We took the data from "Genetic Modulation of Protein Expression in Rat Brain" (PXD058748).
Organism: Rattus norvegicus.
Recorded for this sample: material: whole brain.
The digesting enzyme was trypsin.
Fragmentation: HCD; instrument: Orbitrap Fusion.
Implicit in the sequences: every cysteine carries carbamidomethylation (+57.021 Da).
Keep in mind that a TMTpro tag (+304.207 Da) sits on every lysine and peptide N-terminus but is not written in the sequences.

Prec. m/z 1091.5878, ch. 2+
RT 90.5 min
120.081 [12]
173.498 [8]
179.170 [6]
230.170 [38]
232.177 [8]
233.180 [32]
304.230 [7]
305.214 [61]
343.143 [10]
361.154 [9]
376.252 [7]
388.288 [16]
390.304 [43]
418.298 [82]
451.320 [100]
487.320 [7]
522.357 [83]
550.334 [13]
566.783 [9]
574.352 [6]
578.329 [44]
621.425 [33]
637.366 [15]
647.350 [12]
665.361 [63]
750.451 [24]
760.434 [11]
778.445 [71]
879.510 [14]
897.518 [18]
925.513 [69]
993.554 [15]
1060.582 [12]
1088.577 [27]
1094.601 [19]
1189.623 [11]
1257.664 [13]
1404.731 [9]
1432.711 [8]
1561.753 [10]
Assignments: 451.320 y1 +K, 522.357 y2 +A, 621.425 y3 +V, 879.510 y5 +EE, 993.554 y6 +N, 1094.601 y7 +T, 1257.664 y8 +Y, 1404.731 y9 +F, 418.298 b1 +L, 578.329 b2 +C, 665.361 b3 +S, 778.445 b4 +L, 925.513 b5 +F, 1088.577 b6 +Y, 1189.623 b7 +T, 1432.711 b9 +NE, 1561.753 b10 +E, 647.350 b3-H2O, 760.434 b4-H2O, 390.304 a1, 550.334 a2, 637.366 a3, 750.451 a4, 897.518 a5, 1060.582 a6, 343.143 internal-CSL-H2O, 361.154 internal-CSL, 120.081 F immonium, 305.214 cleaved tag
Candidate sequences:
1. LCSLFYTNEEVAK, probability 99%
Cleavages seen: 12 of 12
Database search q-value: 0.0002
Protein: Matrin-3 (Matr3, P43244)
Residues: 803-815
Residues whose order the peaks leave open: none